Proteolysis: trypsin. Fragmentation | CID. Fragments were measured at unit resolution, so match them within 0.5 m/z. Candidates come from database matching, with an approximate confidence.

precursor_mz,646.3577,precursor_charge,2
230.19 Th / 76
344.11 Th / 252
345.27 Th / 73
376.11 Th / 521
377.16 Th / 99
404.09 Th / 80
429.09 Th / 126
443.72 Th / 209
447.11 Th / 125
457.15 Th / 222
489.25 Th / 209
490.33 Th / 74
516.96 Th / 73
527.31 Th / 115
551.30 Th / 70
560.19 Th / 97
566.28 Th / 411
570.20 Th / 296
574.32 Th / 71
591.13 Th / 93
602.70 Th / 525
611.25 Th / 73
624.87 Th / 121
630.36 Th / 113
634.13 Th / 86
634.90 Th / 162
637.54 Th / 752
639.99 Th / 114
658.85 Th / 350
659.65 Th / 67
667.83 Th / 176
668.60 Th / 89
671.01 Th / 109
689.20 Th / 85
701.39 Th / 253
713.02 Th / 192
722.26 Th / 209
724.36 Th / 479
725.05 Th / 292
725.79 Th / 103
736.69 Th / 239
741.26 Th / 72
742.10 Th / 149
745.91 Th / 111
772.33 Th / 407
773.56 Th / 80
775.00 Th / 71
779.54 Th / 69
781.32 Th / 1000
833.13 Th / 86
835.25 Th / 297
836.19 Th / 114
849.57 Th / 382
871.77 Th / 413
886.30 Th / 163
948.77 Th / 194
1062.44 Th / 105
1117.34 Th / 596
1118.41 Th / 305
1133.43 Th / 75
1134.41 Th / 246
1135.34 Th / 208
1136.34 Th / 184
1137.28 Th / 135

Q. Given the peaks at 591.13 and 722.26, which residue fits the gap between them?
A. Taking the difference yields 131.13, in agreement with methionine (M), residue mass 131.04.

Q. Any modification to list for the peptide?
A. Yes. Present: a TMT 6/10/11-plex tag on the N-terminus.

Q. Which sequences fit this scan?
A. (tmt)-NIIMAVMDR (confidence 99%)

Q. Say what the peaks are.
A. 591.13 = y5+ | 722.26 = y6+ | 835.25 = y7+ | 344.11 = b1+ | 457.15 = b2+ | 570.20 = b3+ | 701.39 = b4+ | 772.33 = b5+ | 1117.34 = b8+ | 404.09 = y3-NH3+ | 574.32 = y5-NH3+ | 429.09 = a2+ | 637.54 = precursor-H2O++ | 836.19 = y7+ isotope | 1118.41 = b8+ isotope

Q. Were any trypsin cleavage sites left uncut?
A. None.

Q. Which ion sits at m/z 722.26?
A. The annotation at m/z 722.26 is y6+, which stands for the last 6 residues (MAVMDR), charge 1+.